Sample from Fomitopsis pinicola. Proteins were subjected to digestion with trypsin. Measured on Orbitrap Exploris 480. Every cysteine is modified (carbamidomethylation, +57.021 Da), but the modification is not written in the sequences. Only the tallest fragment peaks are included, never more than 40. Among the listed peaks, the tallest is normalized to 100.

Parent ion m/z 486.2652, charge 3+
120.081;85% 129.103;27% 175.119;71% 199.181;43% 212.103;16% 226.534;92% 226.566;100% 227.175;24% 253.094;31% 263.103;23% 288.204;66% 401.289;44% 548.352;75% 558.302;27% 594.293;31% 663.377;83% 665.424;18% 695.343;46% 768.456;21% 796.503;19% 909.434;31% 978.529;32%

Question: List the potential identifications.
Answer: ILDHDTVDFILR
Confidence: confident

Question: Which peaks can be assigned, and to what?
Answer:
imm F: 120.081
y1: 175.119
a2: 199.181
b2: 227.175
DH internal: 253.094
DF internal: 263.103
y2: 288.204
y3: 401.289
y4: 548.352
y9^2: 558.302
b5: 594.293
y5: 663.377
b6: 695.343
b8: 909.434
y8: 978.529

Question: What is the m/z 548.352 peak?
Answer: The peak at m/z 548.352 belongs to y4, i.e. the last 4 residues (FILR), charge 1+.

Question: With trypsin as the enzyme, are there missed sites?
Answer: Missed sites: 0.

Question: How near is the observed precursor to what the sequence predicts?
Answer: Referenced to the computed m/z of 486.2647, the error is +1.1 ppm.